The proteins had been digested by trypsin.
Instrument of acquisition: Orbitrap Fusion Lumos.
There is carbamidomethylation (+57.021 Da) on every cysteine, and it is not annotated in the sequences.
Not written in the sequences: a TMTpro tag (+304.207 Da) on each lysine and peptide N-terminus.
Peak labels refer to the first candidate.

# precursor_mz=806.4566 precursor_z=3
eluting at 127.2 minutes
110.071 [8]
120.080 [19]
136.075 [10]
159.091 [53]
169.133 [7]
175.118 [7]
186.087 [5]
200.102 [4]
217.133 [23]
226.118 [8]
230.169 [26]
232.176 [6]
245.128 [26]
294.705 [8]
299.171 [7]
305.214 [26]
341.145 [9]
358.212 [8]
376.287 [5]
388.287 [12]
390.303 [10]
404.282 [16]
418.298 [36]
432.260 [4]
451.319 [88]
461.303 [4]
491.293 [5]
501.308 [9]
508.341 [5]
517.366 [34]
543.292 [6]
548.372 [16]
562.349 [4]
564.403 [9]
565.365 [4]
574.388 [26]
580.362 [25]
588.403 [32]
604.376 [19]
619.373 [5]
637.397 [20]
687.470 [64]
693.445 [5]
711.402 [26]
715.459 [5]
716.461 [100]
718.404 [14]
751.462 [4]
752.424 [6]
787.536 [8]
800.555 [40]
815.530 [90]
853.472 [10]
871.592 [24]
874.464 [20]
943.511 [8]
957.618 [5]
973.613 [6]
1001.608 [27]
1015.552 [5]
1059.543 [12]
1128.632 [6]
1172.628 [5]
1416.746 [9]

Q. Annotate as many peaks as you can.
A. {"451.319": "y(1) +K", "580.362": "y(2) +E", "711.402": "y(3) +M", "874.464": "y(4) +Y", "1059.543": "y(6) +GQ", "1172.628": "y(7) +L", "1416.746": "y(9) +PF", "418.298": "b(1) +I", "517.366": "b(2) +V", "588.403": "b(3) +A", "716.461": "b(4) +Q", "815.530": "b(5) +V", "1001.608": "b(6) +W", "562.349": "y(2)-H2O", "390.303": "a(1)", "787.536": "a(5)", "973.613": "a(6)", "186.087": "internal GQ", "200.102": "internal AQ", "217.133": "internal PF-CO", "245.128": "internal PF", "299.171": "internal VAQ", "358.212": "internal PFL", "543.292": "internal PFLGQ", "120.080": "imm. F", "136.075": "imm. Y", "159.091": "imm. W", "305.214": "intact tag"}

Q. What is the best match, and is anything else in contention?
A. IVAQVWPFLGQYMEK
Probability correct: 99%

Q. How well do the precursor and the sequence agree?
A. m/z (calc) = 806.4564; error = +0.2 ppm.

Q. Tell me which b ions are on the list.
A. b1, b2, b3, b4, b5 and b6.

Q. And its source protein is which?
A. Extended synaptotagmin-1 (Esyt1, Q3U7R1), residues 135 to 149.

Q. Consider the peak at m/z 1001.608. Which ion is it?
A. That peak, m/z 1001.608, is b(6): the first 6 residues (IVAQVW), charge 1+.